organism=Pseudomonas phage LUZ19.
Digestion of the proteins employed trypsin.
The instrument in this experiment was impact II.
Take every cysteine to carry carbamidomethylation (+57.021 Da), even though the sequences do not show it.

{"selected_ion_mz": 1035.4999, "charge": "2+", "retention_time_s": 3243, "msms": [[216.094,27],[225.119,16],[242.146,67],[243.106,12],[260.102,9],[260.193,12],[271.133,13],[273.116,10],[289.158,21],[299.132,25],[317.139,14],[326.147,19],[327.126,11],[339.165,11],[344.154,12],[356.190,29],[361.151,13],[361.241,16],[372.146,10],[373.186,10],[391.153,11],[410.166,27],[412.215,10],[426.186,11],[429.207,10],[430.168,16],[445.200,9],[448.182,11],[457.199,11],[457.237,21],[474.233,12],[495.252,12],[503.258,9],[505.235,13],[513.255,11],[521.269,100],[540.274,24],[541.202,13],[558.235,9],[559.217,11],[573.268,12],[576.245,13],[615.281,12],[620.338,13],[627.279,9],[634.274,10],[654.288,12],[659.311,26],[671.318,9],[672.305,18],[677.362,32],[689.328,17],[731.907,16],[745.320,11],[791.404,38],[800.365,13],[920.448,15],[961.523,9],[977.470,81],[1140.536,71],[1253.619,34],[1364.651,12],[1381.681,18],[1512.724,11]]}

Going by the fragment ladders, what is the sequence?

Given a precursor m/z of 1035.4999 and a charge of 2+, the neutral mass equals 2068.985 Da.

Series: y; read from: C-terminus; start: water plus a proton (19.018):
y2 260.193: +241.175 = possibly K + L/I (order not shown)
y3 361.241: +101.048 = T
y4 521.269: +160.028 = C(+57.02)
y5 620.338: +99.069 = V
y6 677.362: +57.024 = G
y7 791.404: +114.042 = N
y8 920.448: +129.044 = E
y9 977.470: +57.022 = G
y10 1140.536: +163.066 = Y
y11 1253.619: +113.083 = L/I
y12 1381.681: +128.062 = Q
y13 1512.724: +131.043 = M
How far from the last y ion to MH+? 557.27 = an unassigned stretch

With a proton (1.007) as the starting point, the b ladder from the N-terminus reads:
b2 242.146: +241.139 = possibly L/I + Q (order not shown)
b3 356.190: +114.044 = N
b4 457.237: +101.047 = T
b6 689.328: +232.091 = possibly M + T (order not shown)

From b 457.237, y 1512.724 and the neutral mass: 101.04 = T

Combined: <gap 241.139>NTTMQLYGENGVCT<gap 241.175>. These steps give only the mass of each gap. Leu and Ile weigh the same, so both are written L.

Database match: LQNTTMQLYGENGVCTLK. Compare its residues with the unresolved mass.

241.139 = LQ (calculated 241.143)
241.175 = LK (calculated 241.179)
The whole peptide comes to 2068.992 Da, against 2068.985 measured.

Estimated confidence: 99%
Peak annotations:
225.119  b2-NH3
242.146  b2
243.106  int. QN
260.193  y2
326.147  int. QNT-H2O
339.165  b3-NH3
344.154  int. QNT
356.190  b3
361.151  int. TMQ
361.241  y3
373.186  int. MQL
445.200  int. QNTT
448.182  int. NTTM
457.237  b4
474.233  int. TMQL
503.258  y4-H2O
521.269  y4
540.274  b5-H2O
620.338  y5
671.318  b6-H2O
672.305  b6-NH3
677.362  y6
689.328  b6
791.404  y7
800.365  b7-NH3
920.448  y8
977.470  y9
1140.536  y10
1253.619  y11
1364.651  y12-NH3
1381.681  y12
1512.724  y13